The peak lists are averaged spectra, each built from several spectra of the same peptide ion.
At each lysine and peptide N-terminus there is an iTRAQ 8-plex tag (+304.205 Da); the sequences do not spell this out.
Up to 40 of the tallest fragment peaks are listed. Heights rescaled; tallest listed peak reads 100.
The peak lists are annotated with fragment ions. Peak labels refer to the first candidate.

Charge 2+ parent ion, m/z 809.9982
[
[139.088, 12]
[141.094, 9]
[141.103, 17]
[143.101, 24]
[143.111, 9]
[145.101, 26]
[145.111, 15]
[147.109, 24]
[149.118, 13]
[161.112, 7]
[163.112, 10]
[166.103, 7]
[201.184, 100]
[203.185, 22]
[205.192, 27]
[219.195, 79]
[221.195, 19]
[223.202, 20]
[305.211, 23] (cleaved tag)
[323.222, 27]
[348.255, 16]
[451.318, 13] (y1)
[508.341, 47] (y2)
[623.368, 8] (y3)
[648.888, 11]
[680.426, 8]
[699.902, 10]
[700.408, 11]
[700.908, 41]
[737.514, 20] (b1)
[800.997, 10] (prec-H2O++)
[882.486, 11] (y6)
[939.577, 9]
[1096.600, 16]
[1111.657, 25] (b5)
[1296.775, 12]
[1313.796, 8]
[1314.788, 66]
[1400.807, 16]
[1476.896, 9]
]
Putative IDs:
#1 KTASN[+0.9840]GK, 99%
Modifications: deamidation on N5; Calculated monoisotopic mass: 1617.9818 Da; Explained intensity: 18%; Protein: UPF0339 protein YegP (yegP, P76402); Protein positions: 59-65; Order not shown by the fragments: T2-S4

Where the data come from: Origin (species): Escherichia coli. Fragmentation method: HCD.